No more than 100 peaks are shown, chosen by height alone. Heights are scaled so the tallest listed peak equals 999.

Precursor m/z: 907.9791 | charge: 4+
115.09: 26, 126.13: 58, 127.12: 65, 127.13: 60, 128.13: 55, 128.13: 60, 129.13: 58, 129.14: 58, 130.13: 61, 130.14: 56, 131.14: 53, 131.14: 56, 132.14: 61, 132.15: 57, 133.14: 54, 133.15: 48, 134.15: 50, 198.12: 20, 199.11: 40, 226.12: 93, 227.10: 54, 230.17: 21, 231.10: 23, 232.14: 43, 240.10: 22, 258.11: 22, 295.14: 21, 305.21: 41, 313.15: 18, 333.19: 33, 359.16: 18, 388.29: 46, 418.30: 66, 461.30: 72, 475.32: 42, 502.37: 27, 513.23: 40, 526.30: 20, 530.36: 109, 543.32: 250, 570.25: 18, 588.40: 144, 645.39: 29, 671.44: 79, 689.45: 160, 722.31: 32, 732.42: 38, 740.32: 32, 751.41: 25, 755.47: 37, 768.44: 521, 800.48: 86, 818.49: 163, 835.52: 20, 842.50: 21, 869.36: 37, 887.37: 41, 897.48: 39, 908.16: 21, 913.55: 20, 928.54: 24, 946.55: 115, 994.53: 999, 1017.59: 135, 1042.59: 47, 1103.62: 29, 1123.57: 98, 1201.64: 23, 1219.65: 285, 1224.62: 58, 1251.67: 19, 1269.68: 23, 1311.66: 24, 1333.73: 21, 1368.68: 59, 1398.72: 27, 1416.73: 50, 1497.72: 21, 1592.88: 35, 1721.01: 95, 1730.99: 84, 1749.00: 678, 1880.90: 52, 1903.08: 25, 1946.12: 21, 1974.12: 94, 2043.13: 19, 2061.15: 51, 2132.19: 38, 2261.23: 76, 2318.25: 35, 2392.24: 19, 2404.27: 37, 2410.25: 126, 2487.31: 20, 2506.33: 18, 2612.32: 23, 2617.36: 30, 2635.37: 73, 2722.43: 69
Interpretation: [TMTpro]-LGLTEQASDPK[TMTpro]PGASAEGSTEPEPQPLTGR
Conf.: secure
Mods: a TMTpro tag on the N-terminus and a TMTpro tag on K11; Calculated mass: 3627.8877 Da; Intensity explained: 89%; Bond coverage: 23 of 29; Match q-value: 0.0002; Stretches of unproven order: S8-D9, P10-K11, P12-G13, P24-Q25, P26-L27, G29-R30
Peaks accounted for: 994.53 is y(9) | 1749.00 is b(11) | 768.44 is y(7) | 1219.65 is b(9) | 543.32 is y(5) | 818.49 is b(5) | 689.45 is b(4) | 588.40 is b(3) | 1017.59 is b(7) | 2410.25 is y(21) | 946.55 is b(6) | 530.36 is int(PK[TMTpro]) | 1123.57 is y(10) | 1721.01 is a(11) | 1974.12 is b(14) | 226.12 is int(PQ) | 800.48 is b(5)-H2O | 1730.99 is b(11)-H2O | 671.44 is b(4)-H2O | 2261.23 is b(17) | 2635.37 is b(21) | 418.30 is b(1) | 127.12 is tag reporter | 130.13 is tag reporter | 132.14 is tag reporter | 127.13 is tag reporter | 128.13 is tag reporter | 1368.68 is y(13) | 129.14 is tag reporter | 1224.62 is y(11) | 129.13 is tag reporter | 126.13 is tag reporter | 132.15 is tag reporter | 130.14 is tag reporter | 131.14 is tag reporter | 128.13 is tag reporter | 227.10 is int(EP) | 133.14 is tag reporter | 131.14 is tag reporter | 1880.90 is y(19) | 2061.15 is b(15) | 134.15 is tag reporter | 133.15 is tag reporter | 232.14 is y(2) | 475.32 is b(2) | 305.21 is tag ion | 199.11 is int(EP-CO) | 513.23 is int(PGASAE) | 897.48 is y(8) | 2132.19 is b(16) | 732.42 is int(SDPK[TMTpro]) | 755.47 is int(PK[TMTpro]PGA) | 2318.25 is b(18) | 333.19 is y(3) | 2617.36 is b(21)-H2O | 645.39 is int(DPK[TMTpro]) | 502.37 is int(PK[TMTpro]-CO) | 1903.08 is b(13) | 751.41 is y(7)-NH3 | 928.54 is b(6)-H2O | 1311.66 is y(12) | 2612.32 is y(23) | 231.10 is int(TE) | 1201.64 is b(9)-H2O | 240.10 is int(EQ-H2O) | 258.11 is int(EQ) | 1497.72 is y(14) | 1946.12 is a(14) | 842.50 is int(PK[TMTpro]PGAS) | 198.12 is int(PQ-CO) | 526.30 is y(5)-NH3 | 2392.24 is y(21)-H2O | 2043.13 is b(15)-H2O | 359.16 is int(TEQ) | 2506.33 is b(20) | 313.15 is int(PGAS)

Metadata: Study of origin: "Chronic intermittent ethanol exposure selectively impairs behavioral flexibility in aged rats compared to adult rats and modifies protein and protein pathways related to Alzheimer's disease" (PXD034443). Source organism: Rattus norvegicus. Conditions of this sample: material: hippocampus; time: young adult (8 weeks old at start); tmt mix: ethanol gavage and water gavage rats; fraction: 21. The peptides come from proteins digested with trypsin. Spectrometer: Q Exactive HF.